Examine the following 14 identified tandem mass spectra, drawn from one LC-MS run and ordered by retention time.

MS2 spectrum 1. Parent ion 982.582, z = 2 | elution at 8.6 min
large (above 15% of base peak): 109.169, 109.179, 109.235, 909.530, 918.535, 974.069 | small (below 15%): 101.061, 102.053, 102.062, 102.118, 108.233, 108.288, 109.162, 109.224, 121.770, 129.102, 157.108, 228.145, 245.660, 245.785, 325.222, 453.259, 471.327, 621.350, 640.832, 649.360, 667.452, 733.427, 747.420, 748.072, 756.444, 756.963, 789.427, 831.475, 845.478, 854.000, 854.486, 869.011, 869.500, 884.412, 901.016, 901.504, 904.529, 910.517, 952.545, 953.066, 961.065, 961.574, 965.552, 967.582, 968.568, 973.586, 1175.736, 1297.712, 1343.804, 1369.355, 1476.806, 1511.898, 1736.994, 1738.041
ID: RAPQPAPAPAPSRPVPVKK
How sure: firm, 99%
Mods: none
Monoisotopic mass: 1963.1479 Da
Measured neutral mass: 1963.149 Da
Residues the ladder does not order: P3-Q4, P5-A6, P7-A8, P9-R13, P14-V15, P16-V17
Explained peaks:
ion	m/z
y1-H2O	129.102
b2	228.145
internal PVK	325.222
b4	453.259
y4	471.327
b6	621.350
b13++	649.360
y6	667.452
b15++	747.420
y15++	756.444
b8	789.427
b17++	845.478
y17++	869.011
b18-NH3++	901.016
y18++	904.529
b18++	909.530
precursor-H2O++	973.586
precursor-NH3++	974.069
y11	1175.736
b13	1297.712
y13	1343.804
b15-NH3	1476.806
y15	1511.898
y17	1736.994

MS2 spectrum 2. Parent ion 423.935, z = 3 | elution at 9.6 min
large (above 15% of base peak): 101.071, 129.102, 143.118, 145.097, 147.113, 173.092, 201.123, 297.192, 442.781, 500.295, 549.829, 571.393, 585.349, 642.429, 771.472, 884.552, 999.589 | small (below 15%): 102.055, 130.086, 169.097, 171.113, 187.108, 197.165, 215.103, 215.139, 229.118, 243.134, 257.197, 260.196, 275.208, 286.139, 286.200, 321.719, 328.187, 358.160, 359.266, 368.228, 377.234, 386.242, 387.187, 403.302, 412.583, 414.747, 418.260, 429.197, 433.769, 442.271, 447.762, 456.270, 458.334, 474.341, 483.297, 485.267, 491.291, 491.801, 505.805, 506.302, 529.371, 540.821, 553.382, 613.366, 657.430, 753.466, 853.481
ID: KIQDKQAVVLK
How sure: good, 90%
Mods: none
Monoisotopic mass: 1268.7816 Da
Measured neutral mass: 1268.783 Da
Residues the ladder does not order: K1-D4
Explained peaks:
ion	m/z
imm Q	101.071
y1-H2O	129.102
y1-NH3	130.086
y1	147.113
y2	260.196
y3	359.266
precursor-NH3+++	418.260
y8-NH3++	442.271
b8-NH3++	447.762
b8++	456.270
y4	458.334
b4	485.267
b9++	505.805
y9-NH3++	506.302
y5	529.371
b5	613.366
y6	657.430
Probably co-isolated: TAVDLEAPAKKK [z=3] - b2 173.092, y2 275.208, b4 387.187, y3 403.302, y4 474.341, y5 571.393, y6 642.429, y7 771.472, y8 884.552, y9 999.589

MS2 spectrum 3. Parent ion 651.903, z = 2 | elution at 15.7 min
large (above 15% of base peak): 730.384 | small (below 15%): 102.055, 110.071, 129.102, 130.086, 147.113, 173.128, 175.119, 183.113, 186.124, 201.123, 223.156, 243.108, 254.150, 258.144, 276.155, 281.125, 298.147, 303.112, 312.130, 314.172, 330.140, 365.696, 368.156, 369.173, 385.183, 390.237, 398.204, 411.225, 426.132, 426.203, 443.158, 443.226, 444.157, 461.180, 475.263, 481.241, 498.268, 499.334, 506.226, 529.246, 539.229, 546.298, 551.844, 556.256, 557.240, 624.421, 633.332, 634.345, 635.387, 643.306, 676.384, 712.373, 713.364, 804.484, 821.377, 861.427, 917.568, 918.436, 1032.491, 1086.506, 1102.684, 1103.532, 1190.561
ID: SIGKLKVTSLEK
How sure: good, 90%
Mods: none
Monoisotopic mass: 1301.7919 Da
Measured neutral mass: 1301.791 Da
Residues the ladder does not order: S1-I2, V7-L10
Explained peaks:
ion	m/z
imm E	102.055
y1-H2O	129.102
y1-NH3	130.086
y1	147.113
a2	173.128
b2-H2O	183.113
b2	201.123
b3	258.144
y2	276.155
y10++	551.844
y6	676.384
y7	804.484
y8	917.568
y10	1102.684
Probably co-isolated: LSANGMPSASAAAR [z=2] - y1 175.119, b5 443.226, y5 475.263, y6 546.298, y7 633.332, y8 730.384, y9 861.427, y11 1032.491, y12 1103.532, y13 1190.561

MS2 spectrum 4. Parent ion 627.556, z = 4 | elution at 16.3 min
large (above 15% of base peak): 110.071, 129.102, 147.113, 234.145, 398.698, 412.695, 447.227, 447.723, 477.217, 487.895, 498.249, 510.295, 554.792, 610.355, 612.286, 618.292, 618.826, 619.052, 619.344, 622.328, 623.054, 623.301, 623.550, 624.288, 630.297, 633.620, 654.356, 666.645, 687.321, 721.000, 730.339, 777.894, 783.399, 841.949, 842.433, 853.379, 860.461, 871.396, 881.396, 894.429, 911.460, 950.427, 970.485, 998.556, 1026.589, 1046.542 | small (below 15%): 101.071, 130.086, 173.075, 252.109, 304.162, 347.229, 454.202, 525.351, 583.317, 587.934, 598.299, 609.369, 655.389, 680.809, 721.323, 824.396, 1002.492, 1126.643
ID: RMVNEGHEVGNHTWNHVYLSK
How sure: firm, 99%
Mods: none
Monoisotopic mass: 2506.1924 Da
Measured neutral mass: 2506.195 Da
Residues the ladder does not order: R1-E5, V9-N11
Explained peaks:
ion	m/z
imm H	110.071
y1-H2O	129.102
y1-NH3	130.086
y1	147.113
y2	234.145
internal NH	252.109
y3	347.229
b7++	412.695
b8++	477.217
b13+++	487.895
y4	510.295
b15+++	587.934
y5	609.369
b11++	612.286
precursor-H2O++++	623.054
precursor-NH3++++	623.301
precursor-NH3++++ isotope	623.550
b5	630.297
b16+++	633.620
b17+++	666.645
b12++	680.809
b6	687.321
b18+++	721.000
y13++	777.894
y7	860.461
b15++	881.396
y8	1046.542

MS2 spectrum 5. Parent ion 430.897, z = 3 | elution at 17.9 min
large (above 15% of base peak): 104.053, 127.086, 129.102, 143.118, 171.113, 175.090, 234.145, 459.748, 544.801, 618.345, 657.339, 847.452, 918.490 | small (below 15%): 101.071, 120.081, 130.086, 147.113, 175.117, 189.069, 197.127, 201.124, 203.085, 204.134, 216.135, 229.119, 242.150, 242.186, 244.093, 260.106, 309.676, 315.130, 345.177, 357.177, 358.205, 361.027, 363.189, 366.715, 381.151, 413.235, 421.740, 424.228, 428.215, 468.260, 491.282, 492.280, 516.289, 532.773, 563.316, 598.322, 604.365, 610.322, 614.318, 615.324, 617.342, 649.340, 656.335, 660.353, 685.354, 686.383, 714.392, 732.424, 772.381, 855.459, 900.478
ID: AMGIADQLKESK
How sure: firm, 99%
Mods: none
Monoisotopic mass: 1289.6649 Da
Measured neutral mass: 1289.669 Da
Residues the ladder does not order: none
Explained peaks:
ion	m/z
imm Q	101.071
imm M	104.053
y1-H2O	129.102
y1-NH3	130.086
internal GI-CO	143.118
y1	147.113
internal GI	171.113
a2	175.090
internal MG	189.069
b2	203.085
y2-H2O	216.135
y2	234.145
internal QL	242.150
internal LK	242.186
internal DQ	244.093
b3	260.106
internal ADQ	315.130
y3-H2O	345.177
internal DQL	357.177
y6-NH3++	358.205
y3	363.189
y6++	366.715
y7++	424.228
internal IADQ	428.215
y8++	459.748
y4	491.282
y9++	516.289
y10++	544.801
y5	604.365
y11++	610.322
y6	732.424
y7	847.452
y8-H2O	900.478
y8	918.490

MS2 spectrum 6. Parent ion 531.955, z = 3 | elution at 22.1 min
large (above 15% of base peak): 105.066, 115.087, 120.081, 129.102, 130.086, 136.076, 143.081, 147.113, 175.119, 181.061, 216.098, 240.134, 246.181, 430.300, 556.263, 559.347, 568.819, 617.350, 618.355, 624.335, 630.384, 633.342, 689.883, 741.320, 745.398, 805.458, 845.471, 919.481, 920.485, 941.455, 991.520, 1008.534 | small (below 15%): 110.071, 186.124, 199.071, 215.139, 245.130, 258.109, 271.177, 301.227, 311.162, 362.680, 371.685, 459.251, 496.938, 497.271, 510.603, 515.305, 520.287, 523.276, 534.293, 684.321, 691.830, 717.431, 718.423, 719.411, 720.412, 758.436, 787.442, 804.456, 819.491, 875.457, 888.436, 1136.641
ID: SQLEKYSQAEALVK
How sure: firm, 99%
Mods: none
Monoisotopic mass: 1592.8410 Da
Measured neutral mass: 1592.843 Da
Residues the ladder does not order: S1-Q2, A11-L12
Explained peaks:
ion	m/z
y1-H2O	129.102
y1-NH3	130.086
imm Y	136.076
y1	147.113
b2-NH3	199.071
b2	216.098
y2	246.181
y4	430.300
internal LEKY	534.293
y5	559.347
y10++	568.819
y11-H2O++	624.335
y6	630.384
y11++	633.342
y12++	689.883
y13-NH3++	745.398
y7	758.436
y8	845.471
y9-NH3	991.520
y9	1008.534
y10	1136.641

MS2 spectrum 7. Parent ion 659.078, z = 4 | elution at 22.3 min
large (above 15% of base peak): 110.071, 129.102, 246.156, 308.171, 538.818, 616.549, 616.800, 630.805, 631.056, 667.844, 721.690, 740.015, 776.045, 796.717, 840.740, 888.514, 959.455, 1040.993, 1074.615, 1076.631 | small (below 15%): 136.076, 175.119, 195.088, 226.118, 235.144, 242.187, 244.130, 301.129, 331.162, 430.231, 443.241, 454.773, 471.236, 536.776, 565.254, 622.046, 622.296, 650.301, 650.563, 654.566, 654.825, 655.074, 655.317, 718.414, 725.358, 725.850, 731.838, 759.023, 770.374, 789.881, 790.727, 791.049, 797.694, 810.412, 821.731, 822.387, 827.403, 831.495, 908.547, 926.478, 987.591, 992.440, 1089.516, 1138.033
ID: LGHYGNRGSLEDYVGNREIAADAR
How sure: good, 90%
Mods: none
Monoisotopic mass: 2632.2742 Da
Measured neutral mass: 2632.283 Da
Residues the ladder does not order: G5-L10, G15-D22
Explained peaks:
ion	m/z
imm H	110.071
imm Y	136.076
y1	175.119
y2	246.156
b3	308.171
a4	443.241
b4	471.236
y10++	536.776
y22++++	616.549
y22++++ isotope	616.800
y23++++	630.805
y23++++ isotope	631.056
precursor-NH3++++	654.825
precursor-NH3++++ isotope	655.074
y12++	667.844
y20+++	721.690
y13++	725.358
b13++	731.838
y21+++	776.045
y14++	789.881
b22+++	796.717
y22+++	821.731
y23+++	840.740
Probably co-isolated: DKSVGITETVLR [z=2] - b2 244.130, b3 331.162, b4 430.231, y6 718.414, y7 831.495, y8 888.514, y10 1074.615

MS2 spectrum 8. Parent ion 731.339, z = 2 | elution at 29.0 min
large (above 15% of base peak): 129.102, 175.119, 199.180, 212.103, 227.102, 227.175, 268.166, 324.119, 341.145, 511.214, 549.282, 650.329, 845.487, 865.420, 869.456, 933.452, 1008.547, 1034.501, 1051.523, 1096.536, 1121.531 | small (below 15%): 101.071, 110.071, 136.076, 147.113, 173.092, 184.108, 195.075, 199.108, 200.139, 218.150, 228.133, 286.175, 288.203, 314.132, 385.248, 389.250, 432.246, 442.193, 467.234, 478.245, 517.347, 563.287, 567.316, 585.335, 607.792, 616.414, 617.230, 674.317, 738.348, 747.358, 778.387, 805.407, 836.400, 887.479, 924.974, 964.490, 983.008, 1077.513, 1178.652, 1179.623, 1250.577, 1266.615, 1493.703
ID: NPESTPSWMDVAK
How sure: firm, 99%
Mods: none
Monoisotopic mass: 1460.6606 Da
Measured neutral mass: 1460.663 Da
Residues the ladder does not order: S7-W8, D10-V11
Explained peaks:
ion	m/z
y1-H2O	129.102
y1	147.113
a2	184.108
b2-NH3	195.075
y2-H2O	200.139
b2	212.103
y2	218.150
internal PES	314.132
b3-NH3	324.119
b3	341.145
y4	432.246
y8++	467.234
b5-H2O	511.214
y5	563.287
y12++	674.317
y7	836.400
y8	933.452
y9	1034.501
y10	1121.531
y11	1250.577

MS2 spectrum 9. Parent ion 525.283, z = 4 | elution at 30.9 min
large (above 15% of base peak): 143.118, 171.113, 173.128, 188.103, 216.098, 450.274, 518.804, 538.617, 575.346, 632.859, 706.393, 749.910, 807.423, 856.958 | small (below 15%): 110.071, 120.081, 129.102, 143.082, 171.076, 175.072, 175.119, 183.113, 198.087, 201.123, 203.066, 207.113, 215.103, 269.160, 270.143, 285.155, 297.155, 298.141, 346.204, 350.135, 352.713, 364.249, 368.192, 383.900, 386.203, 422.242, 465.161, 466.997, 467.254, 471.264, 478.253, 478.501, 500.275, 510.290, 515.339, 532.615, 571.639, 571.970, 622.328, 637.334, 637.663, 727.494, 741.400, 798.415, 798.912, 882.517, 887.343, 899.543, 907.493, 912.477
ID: GINTVDSFDIHGDIVALRR
How sure: firm, 99%
Mods: none
Monoisotopic mass: 2097.0967 Da
Measured neutral mass: 2097.103 Da
Residues the ladder does not order: G1-I2, G12-D13, I14-V15, A16-R18
Explained peaks:
ion	m/z
imm H	110.071
imm F	120.081
a2	143.118
b2	171.113
internal TV-CO	173.128
internal DS-CO	175.072
y1	175.119
internal TV-H2O	183.113
internal NT-CO	188.103
internal NT-H2O	198.087
internal TV	201.123
internal DS	203.066
internal VD	215.103
internal NT	216.098
b3	285.155
y9+++	346.204
internal DSF	350.135
y6++	364.249
b4-H2O	368.192
y10+++	383.900
b4	386.203
y11+++	422.242
y8++	450.274
internal DSFD	465.161
y12+++	471.264
y13+++	500.275
y9-NH3++	510.290
y4	515.339
y9++	518.804
y14+++	538.617
y15+++	571.639
y15+++ isotope	571.970
y10++	575.346
y11++	632.859
y12++	706.393
y6	727.494
y13-NH3++	741.400
y13++	749.910
y14-H2O++	798.415
y14-NH3++	798.912
y14++	807.423
y15++	856.958
y8-NH3	882.517
y8	899.543

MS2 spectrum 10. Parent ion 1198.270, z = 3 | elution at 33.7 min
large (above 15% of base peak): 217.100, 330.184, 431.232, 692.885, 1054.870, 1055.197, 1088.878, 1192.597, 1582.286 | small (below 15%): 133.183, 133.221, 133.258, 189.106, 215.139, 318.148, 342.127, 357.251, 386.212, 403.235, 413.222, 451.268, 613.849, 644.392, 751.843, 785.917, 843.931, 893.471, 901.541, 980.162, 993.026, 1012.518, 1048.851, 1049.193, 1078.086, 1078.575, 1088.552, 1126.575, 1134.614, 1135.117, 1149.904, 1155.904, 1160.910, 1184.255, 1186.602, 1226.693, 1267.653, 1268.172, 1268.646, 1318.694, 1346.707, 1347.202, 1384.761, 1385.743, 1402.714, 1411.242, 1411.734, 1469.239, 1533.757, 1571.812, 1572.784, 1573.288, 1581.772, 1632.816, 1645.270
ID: ICLTPEDEGTHELGLSIVDADGTPLDKERMPIK
How sure: good, 90%
Mods: none
Monoisotopic mass: 3591.7800 Da
Measured neutral mass: 3591.788 Da
Residues the ladder does not order: I1-C2, P5-E8, G9-E12, L13-L15, S16-D19, A20-D21, G22-T23, P24-D26, K27-E28, R29-M30, P31-K33
Explained peaks:
ion	m/z
a2	189.106
b2	217.100
internal CLT	318.148
b3	330.184
internal PED	342.127
y3	357.251
a4	403.235
b4-H2O	413.222
b4	431.232
y7++	451.268
y10++	613.849
y5	644.392
y12++	692.885
y14++	785.917
y18++	993.026
y21++	1134.614
y21++ isotope	1135.117
precursor-NH3+++	1192.597
y10	1226.693
y25++	1346.707
y12	1384.761
y26-NH3++	1402.714
y29-H2O++	1572.784
y29-H2O++ isotope	1573.288
y29++	1581.772

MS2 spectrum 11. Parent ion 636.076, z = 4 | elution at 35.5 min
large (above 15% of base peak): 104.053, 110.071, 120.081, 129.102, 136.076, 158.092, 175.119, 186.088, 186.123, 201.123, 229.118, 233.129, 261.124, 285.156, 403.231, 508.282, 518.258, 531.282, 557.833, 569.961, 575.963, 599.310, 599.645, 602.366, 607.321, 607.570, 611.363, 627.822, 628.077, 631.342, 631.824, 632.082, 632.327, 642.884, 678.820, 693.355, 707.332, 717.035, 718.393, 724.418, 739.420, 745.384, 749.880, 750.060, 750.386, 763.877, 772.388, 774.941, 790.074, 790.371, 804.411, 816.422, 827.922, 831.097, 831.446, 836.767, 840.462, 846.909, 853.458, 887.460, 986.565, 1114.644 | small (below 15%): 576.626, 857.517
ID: DRGLTYSRFMEGLKAANIDLDR
How sure: good, 90%
Mods: none
Monoisotopic mass: 2540.2806 Da
Measured neutral mass: 2540.275 Da
Residues the ladder does not order: R2-E11, L20-D21
Explained peaks:
ion	m/z
imm M	104.053
imm F	120.081
imm Y	136.076
y1-NH3	158.092
y1	175.119
y3	403.231
y9++	508.282
y4	518.258
b15+++	575.963
b16+++	599.645
y21++++	607.321
y21++++ isotope	607.570
y5	631.342
precursor-NH3++++	631.824
b11++	678.820
b12++	707.332
y6	745.384
b13++	763.877
y7	816.422
b14++	827.922
y8	887.460

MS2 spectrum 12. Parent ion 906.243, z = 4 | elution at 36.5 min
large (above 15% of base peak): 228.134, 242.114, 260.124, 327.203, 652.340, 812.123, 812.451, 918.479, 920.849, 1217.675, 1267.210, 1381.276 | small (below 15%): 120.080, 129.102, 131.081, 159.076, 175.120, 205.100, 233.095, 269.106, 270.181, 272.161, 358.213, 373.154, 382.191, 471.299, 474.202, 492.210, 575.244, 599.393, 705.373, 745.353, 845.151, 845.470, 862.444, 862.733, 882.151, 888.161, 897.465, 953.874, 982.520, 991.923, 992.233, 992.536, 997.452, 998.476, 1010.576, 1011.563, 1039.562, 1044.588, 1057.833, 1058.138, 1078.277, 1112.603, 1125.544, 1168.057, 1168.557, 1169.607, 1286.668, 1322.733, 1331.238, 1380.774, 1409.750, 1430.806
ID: SATMTTGLVVQVPLFIKPGEKISVKTEDGSYLGR
How sure: good, 90%
Mods: none
Monoisotopic mass: 3620.9488 Da
Measured neutral mass: 3620.943 Da
Residues the ladder does not order: S1-A2, M4-T5, G7-L8, P13-L14, F15-I16, P18-V24, T26-D28, G29-G33
Explained peaks:
ion	m/z
imm F	120.080
a2	131.081
b2	159.076
y1	175.120
internal TM-CO	205.100
internal VQ	228.134
internal TM	233.095
b3-H2O	242.114
b3	260.124
internal GLV	270.181
internal TGL	272.161
internal VVQ	327.203
internal PLF	358.213
b4-H2O	373.154
internal PLFI	471.299
b5-H2O	474.202
b5	492.210
b6-H2O	575.244
internal PLFIK	599.393
y6	652.340
b8-H2O	745.353
y22+++	812.123
y22+++ isotope	812.451
y23+++	845.151
b9	862.444
y17++	918.479
y25+++	920.849
y26+++	953.874
y18++	982.520
y9	997.452
y28+++	1010.576
y20++	1112.603
y10	1125.544
y22++	1217.675
y23++	1267.210
y24-NH3++	1322.733
y24++	1331.238
y25++	1380.774
y25++ isotope	1381.276

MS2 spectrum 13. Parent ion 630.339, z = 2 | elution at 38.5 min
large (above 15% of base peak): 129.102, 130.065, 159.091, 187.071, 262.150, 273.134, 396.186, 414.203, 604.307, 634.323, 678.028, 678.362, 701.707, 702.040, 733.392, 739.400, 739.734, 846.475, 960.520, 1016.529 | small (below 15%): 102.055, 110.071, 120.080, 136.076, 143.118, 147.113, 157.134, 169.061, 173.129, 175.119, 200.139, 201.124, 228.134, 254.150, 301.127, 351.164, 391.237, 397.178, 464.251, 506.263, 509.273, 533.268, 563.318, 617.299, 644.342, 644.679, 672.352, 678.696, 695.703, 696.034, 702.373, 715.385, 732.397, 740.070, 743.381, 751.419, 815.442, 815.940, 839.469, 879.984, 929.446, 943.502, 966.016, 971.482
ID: EGINIVQDMLK
How sure: firm, 99%
Mods: none
Monoisotopic mass: 1258.6591 Da
Measured neutral mass: 1258.663 Da
Residues the ladder does not order: E1-G2, M9-L10
Explained peaks:
ion	m/z
a1	102.055
y1-H2O	129.102
y1	147.113
b2-H2O	169.061
b2	187.071
y3	391.237
b4-H2O	396.186
y4	506.263
b5-H2O	509.273
y5-NH3	617.299
y5	634.323
y6-H2O	715.385
y6	733.392
y7	846.475
y8	960.520

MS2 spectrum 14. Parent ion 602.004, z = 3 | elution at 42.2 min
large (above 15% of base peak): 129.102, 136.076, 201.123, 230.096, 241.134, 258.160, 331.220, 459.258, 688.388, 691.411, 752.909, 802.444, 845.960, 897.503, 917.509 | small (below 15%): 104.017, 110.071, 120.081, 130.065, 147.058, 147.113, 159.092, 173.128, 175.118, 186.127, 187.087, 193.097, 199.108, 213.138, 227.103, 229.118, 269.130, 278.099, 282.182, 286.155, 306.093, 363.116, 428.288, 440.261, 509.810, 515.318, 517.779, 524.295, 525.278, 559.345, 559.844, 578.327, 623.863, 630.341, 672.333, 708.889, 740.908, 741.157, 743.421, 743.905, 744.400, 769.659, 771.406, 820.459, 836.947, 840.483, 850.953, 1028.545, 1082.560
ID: LSVEEEVALFLKDRR
How sure: firm, 99%
Mods: none
Monoisotopic mass: 1802.9890 Da
Measured neutral mass: 1802.990 Da
Residues the ladder does not order: A8-D13
Explained peaks:
ion	m/z
imm F	120.081
a2	173.128
y1	175.118
b2	201.123
b3-H2O	282.182
y2	331.220
y8++	509.810
y9++	559.345
y9++ isotope	559.844
y10++	623.863
y11++	688.388
y12-H2O++	743.905
y12-NH3++	744.400
y12++	752.909
y13++	802.444
y14-H2O++	836.947
y14++	845.960

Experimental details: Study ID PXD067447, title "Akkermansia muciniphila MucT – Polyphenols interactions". Sample origin: Akkermansia muciniphila ATCC BAA-835. Recorded for this sample: strain: MucT (ATCC BAA-835); material: cells; medium: basal medium; treatment: vehicle control; time: 12 h. enzyme=trypsin. MS/MS on Orbitrap Exploris 480, fragmentation by HCD.